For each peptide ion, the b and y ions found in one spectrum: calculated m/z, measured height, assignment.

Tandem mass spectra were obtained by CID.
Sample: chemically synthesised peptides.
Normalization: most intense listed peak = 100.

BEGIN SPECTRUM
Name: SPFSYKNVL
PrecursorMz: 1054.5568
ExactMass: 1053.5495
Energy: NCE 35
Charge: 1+
Ion m/z|Int. (%)|assignment
332.1605|1.4|b3
345.2133|0.1|y3
419.1925|1.8|b4
473.3082|4.8|y4
582.2559|6.5|b5
636.3715|3.1|y5
710.3508|15.5|b6
723.4036|9.0|y6
824.3937|11.5|b7
870.4720|3.9|y7
923.4622|100.0|b8
967.5247|0.9|y8
END SPECTRUM

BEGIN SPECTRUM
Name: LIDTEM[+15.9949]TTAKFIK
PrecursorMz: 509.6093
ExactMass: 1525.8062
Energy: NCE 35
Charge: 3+
Ion m/z|Int. (%)|assignment
147.1128|0.1|y1
204.1363|0.1|y3²⁺
227.1754|7.7|b2
260.1969|0.3|y2
268.1837|0.1|y4²⁺
303.7023|0.2|y5²⁺
342.2024|1.1|b3
354.2262|0.3|y6²⁺
407.2653|0.3|y3
443.2500|0.6|b4
478.2677|1.2|y8²⁺
535.3602|0.3|y4
542.7890|1.5|y9²⁺
572.2926|0.3|b5
593.3128|5.5|y10²⁺
606.3973|0.2|y5
634.3156|1.0|b11²⁺
650.8263|100.0|y11²⁺
707.3683|7.7|y12²⁺
707.4450|7.7|y6
719.3280|0.1|b6
808.4927|0.3|y7
820.3757|0.2|b7
921.4234|0.3|b8
955.5281|0.1|y8
992.4605|0.1|b9
END SPECTRUM

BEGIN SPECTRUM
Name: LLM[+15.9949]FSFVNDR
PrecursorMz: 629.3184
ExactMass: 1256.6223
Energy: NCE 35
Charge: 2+
Ion m/z|Int. (%)|assignment
175.1190|0.1|y1
227.1754|7.8|b2
290.1459|5.0|y2
325.6665|0.3|y5²⁺
369.1825|0.4|y6²⁺
374.2108|23.6|b3
404.1888|34.9|y3
442.7167|0.3|y7²⁺
503.2572|39.6|y4
516.2344|3.1|y8²⁺
521.2792|13.8|b4
608.3112|17.5|b5
650.3256|56.8|y5
737.3577|81.9|y6
755.3796|11.0|b6
854.4481|15.0|b7
884.4261|100.0|y7
968.4910|4.8|b8
1031.4615|58.6|y8
1083.5179|3.2|b9
1144.5455|1.1|y9
END SPECTRUM

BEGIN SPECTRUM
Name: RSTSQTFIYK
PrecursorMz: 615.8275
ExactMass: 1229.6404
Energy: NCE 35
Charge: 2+
Ion m/z|Int. (%)|assignment
244.1404|0.5|b2
310.1761|39.2|y2
331.1668|0.8|b6²⁺
345.1881|0.8|b3
404.7010|2.2|b7²⁺
423.2602|10.2|y3
432.2201|1.6|b4
443.7371|1.2|y7²⁺
461.2431|3.8|b8²⁺
494.2609|0.4|y8²⁺
542.7747|2.1|b9²⁺
560.2787|4.3|b5
570.3286|5.1|y4
661.3264|10.3|b6
671.3763|2.4|y5
799.4349|0.9|y6
808.3948|40.5|b7
886.4669|0.7|y7
921.4789|100.0|b8
987.5146|0.7|y8
1074.5466|2.8|y9
1084.5422|35.9|b9
END SPECTRUM

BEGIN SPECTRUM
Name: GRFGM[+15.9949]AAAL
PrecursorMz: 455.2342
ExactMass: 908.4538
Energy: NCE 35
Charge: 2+
Ion m/z|Int. (%)|assignment
132.1019|2.7|y1
203.1390|14.2|y2
214.1299|1.7|b2
274.1761|1.0|y3
318.6497|0.6|b6²⁺
345.2133|2.4|y4
354.1683|8.4|b7²⁺
361.1983|0.6|b3
389.6869|100.0|b8²⁺
418.2197|0.5|b4
426.7234|0.5|y8²⁺
492.2487|0.2|y5
549.2701|0.1|y6
565.2551|3.0|b5
636.2922|2.8|b6
696.3385|2.2|y7
707.3293|28.5|b7
778.3665|27.0|b8
END SPECTRUM

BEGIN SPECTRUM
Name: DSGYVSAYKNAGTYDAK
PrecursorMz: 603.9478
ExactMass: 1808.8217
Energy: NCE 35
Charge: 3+
Ion m/z|Int. (%)|assignment
203.0663|4.9|b2
218.1499|2.4|y2
260.0877|2.5|b3
299.1476|0.4|y5²⁺
327.6583|0.8|y6²⁺
333.1768|0.8|y3
363.1768|1.1|y7²⁺
420.1983|1.4|y8²⁺
423.1510|12.2|b4
484.2458|3.8|y9²⁺
486.2271|3.1|b9²⁺
496.2402|4.4|y4
522.2195|14.2|b5
543.2485|6.8|b10²⁺
565.7775|12.0|y10²⁺
578.7671|7.9|b11²⁺
597.2878|1.0|y5
609.2515|1.4|b6
644.8120|41.1|y12²⁺
654.3093|27.6|y6
657.8017|2.1|b13²⁺
680.2886|3.5|b7
694.3463|89.5|y13²⁺
725.3464|5.1|y7
739.3333|0.9|b14²⁺
775.8779|18.7|y14²⁺
796.8468|13.0|b15²⁺
804.3887|100.0|y15²⁺
832.3654|1.5|b16²⁺
839.3893|11.0|y8
843.3519|5.0|b8
847.9047|1.6|y16²⁺
967.4843|0.4|y9
971.4469|1.6|b9
1085.4899|0.7|b10
1130.5476|0.1|y10
1156.5270|0.3|b11
1213.5483|0.2|b12
1288.6168|0.1|y12
1314.5961|0.1|b13
END SPECTRUM

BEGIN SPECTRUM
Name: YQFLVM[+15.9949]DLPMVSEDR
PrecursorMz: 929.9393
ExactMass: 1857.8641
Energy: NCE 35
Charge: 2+
Ion m/z|Int. (%)|assignment
290.1459|3.6|y2
292.1292|6.9|b2
417.1947|0.4|y7²⁺
419.1885|3.5|y3
439.1976|10.6|b3
506.2205|43.6|y4
531.2502|0.5|y9²⁺
552.2817|8.4|b4
605.2889|10.4|y5
651.3501|13.1|b5
654.3021|4.0|y11²⁺
710.8442|0.7|y12²⁺
736.3294|5.1|y6
784.3784|32.4|y13²⁺
798.3855|6.8|b6
833.3822|100.0|y7
848.4077|1.9|y14²⁺
913.4124|16.5|b7
946.4662|17.0|y8
1026.4965|41.4|b8
1061.4932|20.5|y9
1123.5492|1.6|b9
1208.5286|52.8|y10
1254.5897|6.0|b10
1307.5970|30.8|y11
1353.6582|29.2|b11
1420.6810|11.8|y12
1440.6902|1.9|b12
1567.7495|10.8|y13
1569.7328|4.0|b13
1684.7598|1.8|b14
1695.8081|0.2|y14
END SPECTRUM

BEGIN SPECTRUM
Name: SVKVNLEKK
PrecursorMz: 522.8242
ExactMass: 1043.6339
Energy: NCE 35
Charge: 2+
Ion m/z|Int. (%)|assignment
147.1128|0.6|y1
187.1077|4.3|b2
259.1708|0.7|y4²⁺
264.6606|0.5|b5²⁺
275.2078|25.8|y2
315.2027|3.0|b3
316.1923|0.4|y5²⁺
321.2027|0.3|b6²⁺
365.7265|1.6|y6²⁺
404.2504|3.5|y3
414.2711|18.1|b4
429.7740|100.0|y7²⁺
449.7715|2.6|b8²⁺
479.3082|9.4|y8²⁺
528.3140|1.2|b5
631.3774|29.4|y5
641.3981|5.3|b6
730.4457|51.9|y6
770.4407|28.4|b7
858.5407|30.1|y7
898.5356|29.6|b8
957.6091|0.3|y8
END SPECTRUM